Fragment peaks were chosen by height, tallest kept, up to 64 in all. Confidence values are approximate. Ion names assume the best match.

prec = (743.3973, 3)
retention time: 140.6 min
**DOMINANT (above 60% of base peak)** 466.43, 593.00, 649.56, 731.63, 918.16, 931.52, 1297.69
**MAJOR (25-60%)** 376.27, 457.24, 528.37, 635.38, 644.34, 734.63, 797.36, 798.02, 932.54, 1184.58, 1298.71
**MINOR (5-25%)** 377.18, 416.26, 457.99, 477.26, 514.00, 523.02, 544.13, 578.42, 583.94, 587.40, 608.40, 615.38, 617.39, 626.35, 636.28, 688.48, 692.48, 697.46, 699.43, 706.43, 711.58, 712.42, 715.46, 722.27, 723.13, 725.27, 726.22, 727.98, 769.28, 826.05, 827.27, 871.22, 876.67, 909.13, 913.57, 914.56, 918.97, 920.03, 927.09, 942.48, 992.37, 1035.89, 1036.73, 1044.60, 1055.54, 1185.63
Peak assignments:
- y1, 376.27
- y1 isotope, 377.18
- b2, 416.26
- y7++, 466.43
- y2, 477.26
- y8++, 523.02
- b9++, 528.37
- y3, 578.42
- b10-H2O++, 583.94
- y9++, 587.40
- b10++, 593.00
- y4-H2O, 617.39
- y4, 635.38
- y4 isotope, 636.28
- y10++, 644.34
- b11++, 649.56
- y5-H2O, 688.48
- y11-H2O++, 692.48
- y5, 706.43
- b14++, 797.36
- b15++, 826.05
- b16++, 876.67
- y7-H2O, 913.57
- y7-H2O isotope, 914.56
- b17-H2O++, 918.16
- b17++, 927.09
- y7, 931.52
- y7 isotope, 932.54
- b8 or y17++, 942.48
- y8, 1044.60
- b9, 1055.54
- b10, 1184.58
- b10 isotope, 1185.63
- b11, 1297.69
- b11 isotope, 1298.71
Candidate peptides:
  (+229.16)-DAPGAGEDIELPQAGTTK(+229.16)	99%
Formula: C90[13C]8H160N22[15N]2O34; Mass error: -1.7 ppm; Cleavages seen: 10 of 17; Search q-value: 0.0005; Source protein: Glutamate-rich 5 (Erich5, F1M6T7); Species: Rattus norvegicus; Residues whose order the peaks leave open: D1-A2, P3-D8, P12-Q13

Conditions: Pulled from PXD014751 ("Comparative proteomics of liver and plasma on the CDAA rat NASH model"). Derived from Rattus norvegicus. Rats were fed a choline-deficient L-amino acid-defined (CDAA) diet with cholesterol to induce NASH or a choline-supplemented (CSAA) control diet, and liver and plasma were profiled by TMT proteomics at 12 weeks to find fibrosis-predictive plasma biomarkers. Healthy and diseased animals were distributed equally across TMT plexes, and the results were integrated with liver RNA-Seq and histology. The sample was digested using trypsin. Fragment spectra were generated by CID and measured on Orbitrap Fusion Lumos. Fragments were measured at unit resolution, so match them within 0.5 m/z.